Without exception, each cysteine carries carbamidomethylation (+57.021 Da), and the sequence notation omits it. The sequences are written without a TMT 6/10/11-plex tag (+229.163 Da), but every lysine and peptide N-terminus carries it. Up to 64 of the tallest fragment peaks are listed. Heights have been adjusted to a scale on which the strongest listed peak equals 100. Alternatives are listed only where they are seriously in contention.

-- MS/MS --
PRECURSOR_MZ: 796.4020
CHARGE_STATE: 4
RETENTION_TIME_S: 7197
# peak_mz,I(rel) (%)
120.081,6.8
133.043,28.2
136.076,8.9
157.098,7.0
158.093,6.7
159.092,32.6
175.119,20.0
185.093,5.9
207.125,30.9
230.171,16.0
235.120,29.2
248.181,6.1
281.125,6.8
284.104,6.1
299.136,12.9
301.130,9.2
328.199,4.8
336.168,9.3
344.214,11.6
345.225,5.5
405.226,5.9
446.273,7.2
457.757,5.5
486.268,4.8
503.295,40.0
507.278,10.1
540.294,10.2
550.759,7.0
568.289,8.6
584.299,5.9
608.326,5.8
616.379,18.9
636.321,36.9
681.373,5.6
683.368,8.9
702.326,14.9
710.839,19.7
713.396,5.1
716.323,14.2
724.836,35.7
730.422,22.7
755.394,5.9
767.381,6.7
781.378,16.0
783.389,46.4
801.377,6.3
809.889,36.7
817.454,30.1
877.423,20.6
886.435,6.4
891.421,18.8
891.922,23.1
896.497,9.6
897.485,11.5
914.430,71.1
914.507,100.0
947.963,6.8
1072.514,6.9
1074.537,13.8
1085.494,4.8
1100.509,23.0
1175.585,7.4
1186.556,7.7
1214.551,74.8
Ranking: {"NYEFMWNPHLGYILTCPSNLGTGLR": "99%"}
Intensity explained: 89%; Bond coverage: 22 of 24; Protein match: Creatine kinase B-type (Ckb, Q04447); Protein positions: 268-292; Taxon: Mus musculus; Measured neutral mass: 3181.579 Da; Order taken from the database: P8-H9, G23-L24
Labelled peaks: 175.119 y1 | 345.225 y3 | 446.273 y4 | 503.295 y5 | 616.379 y6 | 730.422 y7 | 817.454 y8 | 914.507 y9 | 457.757 y9^2 | 1074.537 y10 | 1175.585 y11 | 344.214 b1 | 507.278 b2 | 636.321 b3 | 783.389 b4 | 914.430 b5 | 1100.509 b6 | 1214.551 b7 | 724.836 b9^2 | 781.378 b10^2 | 809.889 b11^2 | 891.421 b12^2 | 947.963 b13^2 | 158.093 y1-NH3 | 328.199 y3-NH3 | 486.268 y5-NH3 | 713.396 y7-NH3 | 896.497 y9-H2O | 897.485 y9-NH3 | 716.323 b9-NH3^2 | 801.377 b11-NH3^2 | 608.326 a3 | 755.394 a4 | 886.435 a5 | 1072.514 a6 | 1186.556 a7 | 157.098 internal-PS-CO | 185.093 internal-PS | 207.125 internal-PH-CO | 235.120 internal-PH | 281.125 internal-PSN-H2O | 299.136 internal-PSN | 301.130 internal-WN | 405.226 internal-PHLG | 568.289 internal-PHLGY | 681.373 internal-PHLGYI | 120.081 immonium F | 133.043 immonium C(cam) | 136.076 immonium Y | 159.092 immonium W | 230.171 cleaved tag | 891.922 b12^2+i

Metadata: Taxonomy: Mus musculus. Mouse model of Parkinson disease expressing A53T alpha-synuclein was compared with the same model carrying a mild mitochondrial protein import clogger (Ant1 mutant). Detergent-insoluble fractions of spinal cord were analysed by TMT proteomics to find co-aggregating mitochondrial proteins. Sample details: material: spinal cord, Triton X-100 insoluble fraction; extract: 0.5% Triton X-100 insoluble fraction. Digested with trypsin. The spectra were recorded on Orbitrap Fusion Lumos.